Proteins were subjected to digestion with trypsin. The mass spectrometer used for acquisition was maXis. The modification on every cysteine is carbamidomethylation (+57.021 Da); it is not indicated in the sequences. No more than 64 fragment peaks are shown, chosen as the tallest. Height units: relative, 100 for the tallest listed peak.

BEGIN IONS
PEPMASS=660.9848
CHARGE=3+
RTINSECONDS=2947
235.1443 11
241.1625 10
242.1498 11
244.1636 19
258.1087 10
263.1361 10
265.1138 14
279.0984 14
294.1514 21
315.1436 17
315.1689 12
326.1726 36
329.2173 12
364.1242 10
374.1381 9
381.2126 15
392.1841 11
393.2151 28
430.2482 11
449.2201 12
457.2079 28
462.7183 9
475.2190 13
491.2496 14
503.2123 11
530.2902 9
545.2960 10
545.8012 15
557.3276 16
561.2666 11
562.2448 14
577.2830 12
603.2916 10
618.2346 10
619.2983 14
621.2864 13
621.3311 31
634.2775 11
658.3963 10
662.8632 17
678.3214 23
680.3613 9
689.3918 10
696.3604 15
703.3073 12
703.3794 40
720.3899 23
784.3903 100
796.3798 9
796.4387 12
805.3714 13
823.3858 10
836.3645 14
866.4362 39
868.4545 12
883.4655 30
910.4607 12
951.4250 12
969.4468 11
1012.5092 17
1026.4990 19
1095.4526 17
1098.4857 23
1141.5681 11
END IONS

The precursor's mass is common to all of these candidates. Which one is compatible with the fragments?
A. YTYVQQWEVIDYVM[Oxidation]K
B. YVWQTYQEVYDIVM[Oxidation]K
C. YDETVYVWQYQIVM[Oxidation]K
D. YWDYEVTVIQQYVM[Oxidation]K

Candidate B, YVWQTYQEVYDIVM[Oxidation]K. Matched b and y fragment ions: 8 for A, 12 for B, 3 for C and 2 for D.

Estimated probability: 0.99
Fragment assignments:
294.1514 → y2
393.2151 → y3
621.3311 → y5
784.3903 → y6
883.4655 → y7
1012.5092 → y8
263.1361 → b2
449.2201 → b3
577.2830 → b4
678.3214 → b5
969.4468 → b7
1098.4857 → b8
329.2173 → y3-CH4SO
557.3276 → y5-CH4SO
720.3899 → y6-CH4SO
866.4362 → y7-NH3
823.3858 → b6-H2O
951.4250 → b7-H2O
235.1443 → a2
392.1841 → int(EVY)
491.2496 → int(VYDI)